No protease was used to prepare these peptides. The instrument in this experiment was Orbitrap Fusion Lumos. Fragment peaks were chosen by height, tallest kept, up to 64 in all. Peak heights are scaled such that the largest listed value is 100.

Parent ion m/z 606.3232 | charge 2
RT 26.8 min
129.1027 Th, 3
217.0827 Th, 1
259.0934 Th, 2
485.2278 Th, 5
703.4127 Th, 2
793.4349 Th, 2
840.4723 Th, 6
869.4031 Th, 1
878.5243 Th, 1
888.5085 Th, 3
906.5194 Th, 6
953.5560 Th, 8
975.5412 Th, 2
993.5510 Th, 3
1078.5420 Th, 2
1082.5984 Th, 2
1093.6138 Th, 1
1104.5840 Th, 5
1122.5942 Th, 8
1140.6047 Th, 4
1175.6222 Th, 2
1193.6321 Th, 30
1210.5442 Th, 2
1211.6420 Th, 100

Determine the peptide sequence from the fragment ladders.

The precursor appears at m/z 606.3232 with charge 2+; its neutral mass is 1210.632 Da.

y fragments, read from the C-terminus, starting with one water and one proton (19.018):
y ion 703.4127: +684.3949 = a gap that this step does not resolve
y ion 840.4723: +137.0596 = H
y ion 953.5560: +113.0837 = L/I
y ion 1082.5984: +129.0424 = E
What remains between the final y ion and the whole peptide (MH+)? 129.04 = E

b ladder from the N-terminus, baseline proton = 1.007:
b2 259.0934: +258.0861 = possibly E + E
b ion 793.4349: +534.3415 = a gap that this step does not resolve
b ion 906.5194: +113.0845 = L/I
b ion 993.5510: +87.0316 = S
b ion 1122.5942: +129.0432 = E
MH+ minus water minus the last b ion: 71.03 = A

Given the precursor mass, the b ion at 793.4349 and the y ion at 703.4127 break bonds that are 284.20 apart: possibly K + R

Reading, N- to C-terminus: EELH{284.20}LSEA (unresolved stretches are given as masses). L is written for L/I.

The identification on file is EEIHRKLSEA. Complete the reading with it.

284.20: RK, 284.196 by calculation
Calculated mass 1210.631 Da; observed 1210.632 Da.

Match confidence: 99%
Fragment matches: 259.0934 = b_2, 703.4127 = y_6, 793.4349 = b_6, 840.4723 = y_7, 878.5243 = a_7, 888.5085 = b_7-H2O, 906.5194 = b_7, 953.5560 = y_8, 975.5412 = b_8-H2O, 993.5510 = b_8, 1082.5984 = y_9, 1104.5840 = b_9-H2O, 1122.5942 = b_9, 1211.6420 = p